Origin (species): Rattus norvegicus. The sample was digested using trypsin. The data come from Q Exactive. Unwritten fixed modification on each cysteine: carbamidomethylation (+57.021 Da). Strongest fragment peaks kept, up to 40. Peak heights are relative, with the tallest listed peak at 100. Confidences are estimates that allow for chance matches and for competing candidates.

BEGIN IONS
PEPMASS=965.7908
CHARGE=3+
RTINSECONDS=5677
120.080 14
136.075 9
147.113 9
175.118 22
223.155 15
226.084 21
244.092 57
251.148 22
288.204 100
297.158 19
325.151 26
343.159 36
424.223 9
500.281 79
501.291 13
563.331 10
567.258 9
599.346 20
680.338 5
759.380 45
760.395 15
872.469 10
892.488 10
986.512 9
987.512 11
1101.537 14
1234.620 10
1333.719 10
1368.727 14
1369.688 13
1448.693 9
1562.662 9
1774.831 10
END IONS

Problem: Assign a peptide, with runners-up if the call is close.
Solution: ENVVTEQAHILVDCGEDNLCVPDLR, probability 0.99

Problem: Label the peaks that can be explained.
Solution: y2 (288.204) | y4 (500.281) | b2 (244.092) | y6 (759.380) | b3 (343.159) | b3-H2O (325.151) | y1 (175.118) | int(HI) (251.148) | b2-H2O (226.084) | y5 (599.346) | int(HI-CO) (223.155) | y9 (1101.537) | y7 (872.469) | b12 (1333.719) | b11 (1234.620) | y15 (1774.831) | y13 (1562.662) | b4-H2O (424.223) | y8 (986.512)

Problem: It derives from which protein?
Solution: Integrin alpha-8 (Itga8, F7F1E3), residues 651 to 675; the same sequence is also encoded elsewhere (other genes: 1).